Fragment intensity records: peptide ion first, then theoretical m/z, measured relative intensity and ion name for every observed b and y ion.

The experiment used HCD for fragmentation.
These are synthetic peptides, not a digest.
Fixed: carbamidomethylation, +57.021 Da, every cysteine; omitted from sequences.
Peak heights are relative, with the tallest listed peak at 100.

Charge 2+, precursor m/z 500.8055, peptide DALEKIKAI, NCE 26
1. 132.102 ... 28 [y1]
2. 187.071 ... 69 [b2]
3. 203.139 ... 67 [y2]
4. 300.155 ... 41 [b3]
5. 331.234 ... 24 [y3]
6. 351.231 ... 3 [y6++]
7. 399.740 ... 8 [b7++]
8. 407.773 ... 100 [y7++]
9. 429.198 ... 31 [b4]
10. 435.258 ... 84 [b8++]
11. 443.292 ... 58 [y8++]
12. 557.293 ... 11 [b5]
13. 572.413 ... 51 [y5]
14. 670.377 ... 49 [b6]
15. 701.456 ... 100 [y6]
16. 798.472 ... 39 [b7]
17. 814.540 ... 46 [y7]
18. 869.509 ... 24 [b8]

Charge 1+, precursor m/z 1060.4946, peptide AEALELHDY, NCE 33
1. 182.081 ... 1 [y1]
2. 201.087 ... 25 [b2]
3. 272.124 ... 52 [b3]
4. 297.108 ... 4 [y2]
5. 385.208 ... 27 [b4]
6. 434.167 ... 100 [y3]
7. 514.251 ... 34 [b5]
8. 547.251 ... 22 [y4]
9. 627.335 ... 10 [b6]
10. 676.294 ... 8 [y5]
11. 764.394 ... 15 [b7]
12. 789.378 ... 5 [y6]
13. 860.415 ... 5 [y7]
14. 879.421 ... 19 [b8]
15. 989.457 ... 1 [y8]

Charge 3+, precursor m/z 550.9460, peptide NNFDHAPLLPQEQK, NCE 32
1. 147.113 ... 6 [y1]
2. 229.093 ... 6 [b2]
3. 275.171 ... 4 [y2]
4. 314.627 ... 2 [b5++]
5. 315.166 ... 39 [y5++]
6. 350.146 ... 2 [b6++]
7. 371.708 ... 3 [y6++]
8. 376.162 ... 2 [b3]
9. 398.672 ... 3 [b7++]
10. 404.214 ... 8 [y3]
11. 455.214 ... 2 [b8++]
12. 476.777 ... 4 [y8++]
13. 491.188 ... 2 [b4]
14. 532.273 ... 6 [y4]
15. 580.825 ... 1 [y10++]
16. 628.247 ... 7 [b5]
17. 629.325 ... 100 [y5]
18. 699.284 ... 24 [b6]
19. 711.872 ... 3 [y12++]
20. 742.409 ... 9 [y6]
21. 768.894 ... 3 [y13++]
22. 796.337 ... 4 [b7]
23. 855.493 ... 3 [y7]
24. 909.421 ... 33 [b8]
25. 952.546 ... 13 [y8]
26. 1022.505 ... 5 [b9]

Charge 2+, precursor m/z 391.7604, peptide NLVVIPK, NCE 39
1. 147.113 ... 17 [y1]
2. 228.134 ... 7 [b2]
3. 244.166 ... 100 [y2]
4. 327.203 ... 4 [b3]
5. 357.250 ... 8 [y3]
6. 426.271 ... 1 [b4]
7. 456.318 ... 4 [y4]
8. 555.386 ... 2 [y5]

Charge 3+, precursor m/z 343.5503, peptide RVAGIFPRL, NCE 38
1. 132.102 ... 4 [y1]
2. 193.132 ... 4 [y3++]
3. 256.177 ... 7 [b2]
4. 288.203 ... 11 [y2]
5. 327.214 ... 17 [b3]
6. 384.235 ... 100 [b4]
7. 385.256 ... 87 [y3]
8. 497.319 ... 18 [b5]
9. 532.324 ... 25 [y4]

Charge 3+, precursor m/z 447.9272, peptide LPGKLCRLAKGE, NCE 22
1. 148.060 ... 6 [y1]
2. 205.082 ... 1 [y2]
3. 211.144 ... 6 [b2]
4. 333.177 ... 1 [y3]
5. 473.761 ... 5 [y8++]
6. 537.808 ... 2 [y9++]
7. 566.319 ... 54 [y10++]
8. 569.350 ... 5 [b10++]
9. 597.861 ... 2 [b11++]
10. 614.845 ... 100 [y11++]

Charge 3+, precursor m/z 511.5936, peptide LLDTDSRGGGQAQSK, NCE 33
1. 147.113 ... 7 [y1]
2. 227.175 ... 10 [b2]
3. 234.145 ... 10 [y2]
4. 342.202 ... 2 [b3]
5. 362.203 ... 1 [y3]
6. 433.241 ... 2 [y4]
7. 444.736 ... 1 [y9++]
8. 488.252 ... 22 [y10++]
9. 545.765 ... 5 [y11++]
10. 596.289 ... 19 [y12++]
11. 653.803 ... 100 [y13++]
12. 710.345 ... 36 [y14++]
13. 732.363 ... 2 [y8]

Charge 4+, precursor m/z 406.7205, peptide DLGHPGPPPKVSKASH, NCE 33
1. 156.077 ... 100 [y1]
2. 229.118 ... 14 [b2]
3. 243.109 ... 4 [y2]
4. 314.146 ... 3 [y3]
5. 314.674 ... 1 [y6++]
6. 378.722 ... 2 [y7++]
7. 386.193 ... 2 [b8++]
8. 401.228 ... 6 [y12+++]
9. 427.248 ... 6 [y8++]
10. 442.241 ... 2 [y4]
11. 446.914 ... 1 [y13+++]
12. 465.921 ... 3 [y14+++]
13. 475.775 ... 12 [y9++]
14. 498.767 ... 1 [b10++]
15. 503.616 ... 1 [y15+++]
16. 524.301 ... 13 [y10++]
17. 529.273 ... 5 [y5]
18. 552.812 ... 5 [y11++]
19. 601.338 ... 15 [y12++]
20. 628.341 ... 4 [y6]
21. 853.489 ... 2 [y8]
22. 950.542 ... 2 [y9]